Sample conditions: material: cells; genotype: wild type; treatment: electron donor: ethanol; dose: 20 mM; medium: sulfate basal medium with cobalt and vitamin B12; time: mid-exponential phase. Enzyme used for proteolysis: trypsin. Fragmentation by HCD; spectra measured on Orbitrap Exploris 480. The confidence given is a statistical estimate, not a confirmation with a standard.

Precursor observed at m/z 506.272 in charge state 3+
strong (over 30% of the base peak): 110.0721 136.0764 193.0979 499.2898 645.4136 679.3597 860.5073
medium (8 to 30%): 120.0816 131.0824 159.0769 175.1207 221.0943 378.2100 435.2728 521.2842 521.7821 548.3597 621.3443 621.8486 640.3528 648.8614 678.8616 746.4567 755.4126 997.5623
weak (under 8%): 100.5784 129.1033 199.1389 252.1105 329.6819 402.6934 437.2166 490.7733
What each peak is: 193.0979 a2 | 136.0764 imm(Y) | 645.4136 y5 | 860.5073 y7 | 499.2898 y8++ | 110.0721 imm(H) | 648.8614 y11++ | 640.3528 y11-NH3++ | 746.4567 y6 | 221.0943 b2 | 435.2728 y3 | 175.1207 y1 | 997.5623 y8 | 548.3597 y4 | 120.0816 imm(F) | 252.1105 int HN | 437.2166 int DALH | 490.7733 y8-NH3++
Proposed peptide: GYDALHNTPLFIR
Conf.: secure
Mods: none; Monoisotopic mass: 1515.7834 Da; Matched intensity: 70%; Cleavages seen: 8 of 12; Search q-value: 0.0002